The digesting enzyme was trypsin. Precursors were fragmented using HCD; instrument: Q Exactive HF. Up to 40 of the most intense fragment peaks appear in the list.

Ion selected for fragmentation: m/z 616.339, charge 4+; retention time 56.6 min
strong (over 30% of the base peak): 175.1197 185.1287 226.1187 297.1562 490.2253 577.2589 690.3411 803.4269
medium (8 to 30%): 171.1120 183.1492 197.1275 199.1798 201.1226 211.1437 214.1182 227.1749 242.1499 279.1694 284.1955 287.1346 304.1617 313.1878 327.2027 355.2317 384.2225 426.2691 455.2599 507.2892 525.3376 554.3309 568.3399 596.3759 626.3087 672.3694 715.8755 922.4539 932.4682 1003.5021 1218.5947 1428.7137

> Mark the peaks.
ion	m/z
y1 +R	175.1197
y2 +E	304.1617
y4 +GE	490.2253
y5 +S	577.2589
y6 +L	690.3411
y7 +I	803.4269
y8 +E	932.4682
y9 +A	1003.5021
y11 +SQ	1218.5947
y13 +PL	1428.7137
b2 +AL	185.1287
b3 +V	284.1955
b4 +A	355.2317
b5 +A	426.2691
b6 +V	525.3376
b7 +A	596.3759
y2-17	287.1346
int(VA)	171.1120
int(PL-28)	183.1492
int(IL-28)	199.1798
int(LS)	201.1226
int(PL)	211.1437
int(AAA)	214.1182
int(PQ)	226.1187
int(IL)	227.1749
int(VAA)	242.1499
int(APQ)	297.1562
int(AAVA)	313.1878
int(PQAPL)	507.2892

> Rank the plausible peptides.
ALVAAVAAAPQAPLSQAEILSGEER
Estimated confidence: very strong
Other candidates: none found